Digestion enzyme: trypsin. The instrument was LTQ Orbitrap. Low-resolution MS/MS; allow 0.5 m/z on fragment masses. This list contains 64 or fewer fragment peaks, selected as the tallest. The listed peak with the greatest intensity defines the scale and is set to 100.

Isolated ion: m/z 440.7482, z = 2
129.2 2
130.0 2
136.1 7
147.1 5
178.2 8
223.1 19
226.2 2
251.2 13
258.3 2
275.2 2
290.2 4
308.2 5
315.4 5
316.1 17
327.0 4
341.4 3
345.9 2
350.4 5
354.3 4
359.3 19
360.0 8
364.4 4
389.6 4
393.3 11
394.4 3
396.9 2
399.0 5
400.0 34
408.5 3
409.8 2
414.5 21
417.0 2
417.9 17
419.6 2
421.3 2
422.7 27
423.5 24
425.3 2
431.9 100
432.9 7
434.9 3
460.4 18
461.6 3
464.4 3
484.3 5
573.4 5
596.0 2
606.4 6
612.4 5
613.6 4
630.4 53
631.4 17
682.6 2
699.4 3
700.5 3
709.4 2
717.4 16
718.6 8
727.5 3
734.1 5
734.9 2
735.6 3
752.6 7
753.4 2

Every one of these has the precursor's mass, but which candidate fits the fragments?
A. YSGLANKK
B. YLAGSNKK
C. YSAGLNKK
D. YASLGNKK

A fits best. b and y ion matches: 14 for A, 7 for B, 10 for C and 8 for D.

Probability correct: 99%
Fragment ions:
129.2: y1-H2O+
147.1: y1+
223.1: a2+
251.2: b2+
275.2: y2+
290.2: b3-H2O+
308.2: b3+
316.1: y6++
359.3: y7++
393.3: a4+
421.3: b4+
431.9: precursor-H2O++
460.4: y4+
461.6: y4+ iso1
573.4: y5+
606.4: b6+
612.4: y6-H2O+
630.4: y6+
631.4: y6+ iso1
700.5: y7-NH3+
717.4: y7+
718.6: y7+ iso1